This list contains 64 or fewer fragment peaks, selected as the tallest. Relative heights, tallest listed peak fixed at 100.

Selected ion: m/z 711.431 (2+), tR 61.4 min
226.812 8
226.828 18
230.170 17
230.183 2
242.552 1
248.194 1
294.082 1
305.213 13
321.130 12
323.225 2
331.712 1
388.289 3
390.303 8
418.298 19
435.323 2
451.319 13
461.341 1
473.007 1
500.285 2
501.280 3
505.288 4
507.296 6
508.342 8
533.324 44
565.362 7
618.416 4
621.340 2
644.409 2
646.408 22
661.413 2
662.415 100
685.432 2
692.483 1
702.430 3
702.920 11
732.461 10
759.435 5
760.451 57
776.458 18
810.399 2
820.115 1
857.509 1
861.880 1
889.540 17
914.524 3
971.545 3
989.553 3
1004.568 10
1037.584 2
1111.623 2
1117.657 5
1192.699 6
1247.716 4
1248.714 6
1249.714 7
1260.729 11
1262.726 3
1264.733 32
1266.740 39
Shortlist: {"(+304.21)-LDLNPGGK(+304.21)": "99%"}
Mods: a TMTpro tag on the N-terminus and a TMTpro tag on K8
Monoisotopic mass: 1420.8535 Da
Share of listed intensity explained: 63%
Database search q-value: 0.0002
Neutral mass: 1420.847 Da
Order not fixed by the main ion series: none
Assigned peaks: 305.213 (intact tag), 331.712 (y4^2), 390.303 (a1), 418.298 (b1), 451.319 (y1), 508.342 (y2), 533.324 (b2), 565.362 (y3), 618.416 (a3), 644.409 (y4-H2O), 646.408 (b3), 662.415 (y4), 702.430 (precursor-H2O^2), 702.920 (precursor-NH3^2), 732.461 (a4), 759.435 (y5-NH3), 760.451 (b4), 776.458 (y5), 857.509 (b5), 889.540 (y6), 914.524 (b6), 971.545 (b7), 1004.568 (y7)

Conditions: Protease used: trypsin. Acquisition was done on Orbitrap Fusion Lumos.